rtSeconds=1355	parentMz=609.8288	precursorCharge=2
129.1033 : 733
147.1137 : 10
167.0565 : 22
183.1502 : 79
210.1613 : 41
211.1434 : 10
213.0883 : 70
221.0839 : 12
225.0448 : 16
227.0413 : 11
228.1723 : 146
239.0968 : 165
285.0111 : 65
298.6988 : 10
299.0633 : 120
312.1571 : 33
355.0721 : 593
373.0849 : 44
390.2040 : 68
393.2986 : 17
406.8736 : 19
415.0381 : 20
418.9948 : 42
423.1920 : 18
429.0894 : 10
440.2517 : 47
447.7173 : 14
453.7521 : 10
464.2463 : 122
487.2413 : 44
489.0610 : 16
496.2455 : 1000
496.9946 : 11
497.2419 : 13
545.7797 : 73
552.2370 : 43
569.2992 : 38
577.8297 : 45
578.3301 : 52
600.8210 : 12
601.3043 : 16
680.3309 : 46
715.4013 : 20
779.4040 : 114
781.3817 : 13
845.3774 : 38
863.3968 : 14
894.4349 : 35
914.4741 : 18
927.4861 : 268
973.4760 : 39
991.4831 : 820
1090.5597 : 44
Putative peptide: KVPDVKEM[Oxidation]EK (very strong)
Elemental formula: C52H91N13O18S; Theoretical neutral mass: 1217.6326 Da; Error: +8.6 ppm; Backbone bonds with an ion: 8 of 9; Protein match: Transcription initiation factor TFIID subunit 7-like (TAF7L, Q5H9L4); Species: Homo sapiens; Neutral mass: 1217.643 Da; Residues the ladder does not order: M8-E9
Peak labels:
  129.10 y(1)-H2O
  147.11 y(1)
  210.16 b(2)-H2O
  211.14 b(2)-NH3
  213.09 int. PD
  228.17 b(2)
  312.16 int. VPD
  390.20 y(6)++
  423.19 y(3)
  440.25 b(4)
  447.72 y(7)++
  464.25 y(8)-CH4SO++
  487.24 y(8)-H2O++
  496.25 y(8)++
  545.78 y(9)++
  552.24 y(4)
  569.30 int. PDVKE
  577.83 parent-CH4SO++
  578.33 parent-CH4SO++ iso1
  600.82 parent-H2O++
  680.33 y(5)
  715.40 y(6)-CH4SO
  779.40 y(6)
  894.43 y(7)
  927.49 y(8)-CH4SO
  973.48 y(8)-H2O
  991.48 y(8)
  1090.56 y(9)

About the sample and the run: The sample derives from Homo sapiens. The protein sample was treated with trypsin for digestion. Acquired with HCD fragmentation.